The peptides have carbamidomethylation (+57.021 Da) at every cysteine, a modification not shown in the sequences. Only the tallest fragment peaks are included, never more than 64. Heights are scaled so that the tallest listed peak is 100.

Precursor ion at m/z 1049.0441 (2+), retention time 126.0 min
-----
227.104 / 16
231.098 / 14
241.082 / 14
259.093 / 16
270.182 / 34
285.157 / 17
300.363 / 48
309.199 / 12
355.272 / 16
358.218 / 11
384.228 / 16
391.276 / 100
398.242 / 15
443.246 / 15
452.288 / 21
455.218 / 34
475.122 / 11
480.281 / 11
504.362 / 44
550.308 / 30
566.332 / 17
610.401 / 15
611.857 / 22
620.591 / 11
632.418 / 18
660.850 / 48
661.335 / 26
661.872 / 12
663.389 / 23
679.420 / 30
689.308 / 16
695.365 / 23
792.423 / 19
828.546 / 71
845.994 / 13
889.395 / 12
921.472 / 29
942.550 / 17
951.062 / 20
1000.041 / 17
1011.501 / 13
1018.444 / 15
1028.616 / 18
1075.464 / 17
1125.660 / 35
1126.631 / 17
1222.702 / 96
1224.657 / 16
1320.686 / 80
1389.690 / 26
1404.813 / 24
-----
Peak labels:
m/z 391.276: y3
m/z 1222.702: y11-H3PO4
m/z 1320.686: y11
m/z 828.546: y7
m/z 660.850: y11++
m/z 504.362: y4
m/z 1125.660: y10-H3PO4
m/z 270.182: b3
m/z 679.420: b7-H3PO4
m/z 1389.690: y12-H3PO4
m/z 695.365: y12-H3PO4++
m/z 611.857: y11-H3PO4++
m/z 452.288: int. QLPL
m/z 1028.616: y9-H3PO4
m/z 632.418: y5
m/z 285.157: int. GLN
m/z 1000.041: parent-H3PO4++
m/z 384.228: int. VGLN
m/z 398.242: int. GLNL
m/z 610.401: b6
m/z 480.281: b5-NH3
Top candidate: LVGLNLS[Phospho]PPMS[Phospho]PVQLPLR[Label:13C(6)], high
Mods: phosphorylation on S7, phosphorylation on S11 and a heavy SILAC label on R18
Chemical formula: C82[13C]6H153N23O29P2S
Calculated mass: 2096.0602 Da
Precursor error: +6.4 ppm
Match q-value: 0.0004
Protein: Spindle and centriole-associated protein 1 (SPICE1, Q8N0Z3)
Position in protein: 754-771
Precursor neutral mass: 2096.074 Da
Residues the ladder does not order: L1-G3, L4-L6, P8-S11, P12-V13, P16-R18

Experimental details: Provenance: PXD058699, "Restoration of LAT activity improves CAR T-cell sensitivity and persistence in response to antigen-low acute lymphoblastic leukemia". In terms of species, the sample is from Homo sapiens. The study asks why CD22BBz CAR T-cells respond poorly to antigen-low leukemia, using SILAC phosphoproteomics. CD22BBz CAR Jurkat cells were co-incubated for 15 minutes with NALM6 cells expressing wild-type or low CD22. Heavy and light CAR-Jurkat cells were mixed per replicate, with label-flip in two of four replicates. Experimental condition: strain: Jurkat (CD22BBz CAR clone) co-incubated with NALM6; material: cells; time: 15 min co-incubation; extract: phosphopeptides (TiO2 and Fe-NTA enrichment); fraction: high pH fraction 11. Proteolysis: trypsin. Peptides were fragmented with HCD and the spectra were recorded on Q Exactive HF-X.